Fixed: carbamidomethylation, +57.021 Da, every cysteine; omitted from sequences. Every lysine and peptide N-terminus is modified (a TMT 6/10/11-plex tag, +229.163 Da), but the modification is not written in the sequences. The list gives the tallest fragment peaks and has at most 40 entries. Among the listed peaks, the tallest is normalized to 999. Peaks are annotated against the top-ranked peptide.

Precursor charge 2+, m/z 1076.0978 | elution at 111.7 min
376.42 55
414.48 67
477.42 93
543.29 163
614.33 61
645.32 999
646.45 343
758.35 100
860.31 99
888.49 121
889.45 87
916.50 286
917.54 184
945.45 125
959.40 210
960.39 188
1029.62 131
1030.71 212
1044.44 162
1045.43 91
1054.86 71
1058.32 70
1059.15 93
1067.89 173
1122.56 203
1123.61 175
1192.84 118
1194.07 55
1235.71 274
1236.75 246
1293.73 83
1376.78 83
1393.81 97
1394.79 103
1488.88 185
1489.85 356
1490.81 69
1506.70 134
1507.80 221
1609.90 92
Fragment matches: 376.42 y(1), 477.42 y(2), 645.32 y(4), 758.35 y(5), 916.50 y(7), 1029.62 y(8), 1192.84 y(9), 414.48 b(2), 543.29 b(3), 614.33 b(4), 888.49 b(6), 959.40 b(7), 1122.56 b(8), 1235.71 b(9), 1393.81 b(11), 1506.70 b(12), 1376.78 b(11)-NH3, 1488.88 b(12)-H2O, 1489.85 b(12)-NH3, 860.31 a(6) or y(14)-H2O²⁺, 1067.89 precursor-NH3²⁺, 646.45 y(4)+i, 889.45 b(6)+i, 917.54 y(7)+i, 1123.61 b(8)+i, 1236.75 b(9)+i, 1394.79 b(11)+i, 1490.81 b(12)-NH3+i
Interpretation: ALEACNAYLGTIPATK
Confidence: high
Calculated mass: 2150.1811 Da
Mass error: -0.0 ppm
Backbone bonds with an ion: 11 of 15
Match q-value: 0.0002
Species: Paratrimastix pyriformis
Neutral mass: 2150.181 Da

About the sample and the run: Organism of origin: Paratrimastix pyriformis. Sample details: material: cells; tmt channels: differential centrifugation subcellular fractions (LOPIT). Enzyme used for proteolysis: trypsin. Instrument = Orbitrap Fusion; fragmentation = CID. The fragment scans are low resolution (about ±0.5 m/z).